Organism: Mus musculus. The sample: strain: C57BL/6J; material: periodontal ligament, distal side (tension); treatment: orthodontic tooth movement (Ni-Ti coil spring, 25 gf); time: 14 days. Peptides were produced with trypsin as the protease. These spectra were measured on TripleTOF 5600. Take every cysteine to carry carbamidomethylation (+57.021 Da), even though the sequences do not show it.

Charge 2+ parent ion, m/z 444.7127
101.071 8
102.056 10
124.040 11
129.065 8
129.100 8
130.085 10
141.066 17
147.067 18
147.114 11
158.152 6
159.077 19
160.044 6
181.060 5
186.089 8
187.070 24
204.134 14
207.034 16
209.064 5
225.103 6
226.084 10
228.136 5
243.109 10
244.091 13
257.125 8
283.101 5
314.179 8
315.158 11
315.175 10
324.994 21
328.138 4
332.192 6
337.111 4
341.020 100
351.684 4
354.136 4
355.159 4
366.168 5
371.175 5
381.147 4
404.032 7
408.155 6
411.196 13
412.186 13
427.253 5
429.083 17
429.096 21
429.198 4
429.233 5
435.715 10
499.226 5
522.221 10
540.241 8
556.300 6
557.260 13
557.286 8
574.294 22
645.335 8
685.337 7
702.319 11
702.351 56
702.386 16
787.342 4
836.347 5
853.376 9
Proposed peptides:
1. GEGAQNQGK (99%)
Molecular formula: C34H57N13O15
Precursor error: +1.3 ppm
Bonds covered: 6 of 8
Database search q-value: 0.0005
Protein match: Ribosome-binding protein 1 (Rrbp1, Q99PL5)
Precursor neutral mass: 887.411 Da
Residues whose order the peaks leave open: G1-E2, Q5-N6
Peak identities:
| m/z | ion |
|---|---|
| 101.071 | immonium Q |
| 102.056 | immonium E |
| 130.085 | y1-NH3 |
| 147.114 | y1 |
| 159.077 | a2 |
| 187.070 | b2 |
| 204.134 | y2 |
| 226.084 | b3-H2O |
| 244.091 | b3 |
| 257.125 | int(GAQ) |
| 314.179 | y3-H2O |
| 332.192 | y3 |
| 351.684 | y7++ |
| 435.715 | p-H2O++ |
| 557.260 | y5-NH3 |
| 574.294 | y5 |
| 645.335 | y6 |
| 685.337 | y7-NH3 |
| 702.351 | y7 |